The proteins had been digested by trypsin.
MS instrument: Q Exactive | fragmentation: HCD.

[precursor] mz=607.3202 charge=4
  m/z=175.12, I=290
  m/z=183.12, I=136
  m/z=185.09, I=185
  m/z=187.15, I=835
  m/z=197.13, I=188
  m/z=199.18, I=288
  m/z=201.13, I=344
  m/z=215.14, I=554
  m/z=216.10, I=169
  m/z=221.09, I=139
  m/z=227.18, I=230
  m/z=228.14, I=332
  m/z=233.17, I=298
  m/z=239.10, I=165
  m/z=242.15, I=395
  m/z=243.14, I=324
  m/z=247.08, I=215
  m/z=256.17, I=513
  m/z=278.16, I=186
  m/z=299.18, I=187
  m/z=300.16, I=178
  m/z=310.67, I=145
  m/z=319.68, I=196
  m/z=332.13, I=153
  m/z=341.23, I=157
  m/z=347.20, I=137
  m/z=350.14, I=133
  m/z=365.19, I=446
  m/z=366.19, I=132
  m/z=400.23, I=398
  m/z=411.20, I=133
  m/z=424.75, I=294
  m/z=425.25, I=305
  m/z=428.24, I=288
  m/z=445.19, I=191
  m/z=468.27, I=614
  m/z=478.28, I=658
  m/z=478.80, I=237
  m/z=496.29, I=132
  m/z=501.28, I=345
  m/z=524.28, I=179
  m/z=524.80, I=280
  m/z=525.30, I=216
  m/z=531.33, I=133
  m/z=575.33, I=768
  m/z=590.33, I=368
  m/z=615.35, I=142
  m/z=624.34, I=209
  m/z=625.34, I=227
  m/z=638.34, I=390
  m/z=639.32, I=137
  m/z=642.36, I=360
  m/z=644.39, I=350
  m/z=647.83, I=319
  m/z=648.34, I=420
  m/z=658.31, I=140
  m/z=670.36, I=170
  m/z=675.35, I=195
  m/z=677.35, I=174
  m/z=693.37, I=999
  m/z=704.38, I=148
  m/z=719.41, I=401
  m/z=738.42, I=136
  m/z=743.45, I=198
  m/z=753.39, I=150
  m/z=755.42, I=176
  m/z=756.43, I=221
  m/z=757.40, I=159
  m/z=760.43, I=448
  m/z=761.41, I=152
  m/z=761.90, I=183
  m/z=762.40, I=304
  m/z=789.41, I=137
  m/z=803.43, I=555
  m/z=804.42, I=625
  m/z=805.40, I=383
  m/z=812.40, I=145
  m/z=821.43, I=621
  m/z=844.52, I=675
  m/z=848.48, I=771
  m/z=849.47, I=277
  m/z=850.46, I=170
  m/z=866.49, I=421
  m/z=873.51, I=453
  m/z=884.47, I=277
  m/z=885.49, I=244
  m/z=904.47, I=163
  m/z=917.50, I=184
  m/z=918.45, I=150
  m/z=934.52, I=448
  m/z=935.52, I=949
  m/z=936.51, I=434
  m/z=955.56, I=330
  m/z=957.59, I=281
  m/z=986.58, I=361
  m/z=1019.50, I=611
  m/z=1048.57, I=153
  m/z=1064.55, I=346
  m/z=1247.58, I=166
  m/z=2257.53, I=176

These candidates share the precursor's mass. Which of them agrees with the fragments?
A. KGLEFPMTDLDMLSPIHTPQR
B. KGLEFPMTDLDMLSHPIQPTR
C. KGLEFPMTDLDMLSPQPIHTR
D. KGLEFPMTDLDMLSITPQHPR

Result: A, KGLEFPMTDLDMLSPIHTPQR. b and y ions with a match: 21 for A, 18 for B, 17 for C and 17 for D.

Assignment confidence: 0.99
Fragment matches:
mz,ion
175.12,y1
300.16,internal GLE
310.67,y5-H2O++
319.68,y5++
400.23,y3
424.75,y7++
425.25,y7++ iso1
428.24,b4
445.19,internal TDLD
468.27,y8++
501.28,y4
524.80,y9++
575.33,b5
590.33,y10++
638.34,y5
639.32,y11-NH3++
647.83,y11++
648.34,y11++ iso1
704.38,y12++
753.39,y13-NH3++
761.90,y13++
762.40,y13++ iso1
803.43,b7
812.40,y14++
848.48,y7
904.47,b8
917.50,y8-H2O
935.52,y8
1019.50,b9
1048.57,y9
1247.58,b11